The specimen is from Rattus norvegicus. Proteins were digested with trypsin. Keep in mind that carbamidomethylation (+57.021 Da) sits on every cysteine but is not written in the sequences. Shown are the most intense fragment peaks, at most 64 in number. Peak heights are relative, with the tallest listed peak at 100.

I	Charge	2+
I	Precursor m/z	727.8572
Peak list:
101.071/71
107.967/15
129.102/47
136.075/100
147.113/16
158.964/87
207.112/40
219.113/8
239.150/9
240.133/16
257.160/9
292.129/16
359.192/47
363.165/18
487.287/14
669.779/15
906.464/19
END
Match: YAQWYQQKPDK [near certain, 99%]
Molecular formula: C68H95N17O19; Calculated mass: 1453.6990 Da; Explained intensity: 73%; Backbone bonds with an ion: 5 of 10; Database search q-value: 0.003; Measured neutral mass: 1453.700 Da
Matched peaks: {"136.075": "imm(Y)", "101.071": "imm(Q)", "129.102": "y1-H2O", "359.192": "y3", "207.112": "a2", "906.464": "y7", "363.165": "b3", "147.113": "y1", "292.129": "int(YQ)", "487.287": "y4", "257.160": "int(QK)"}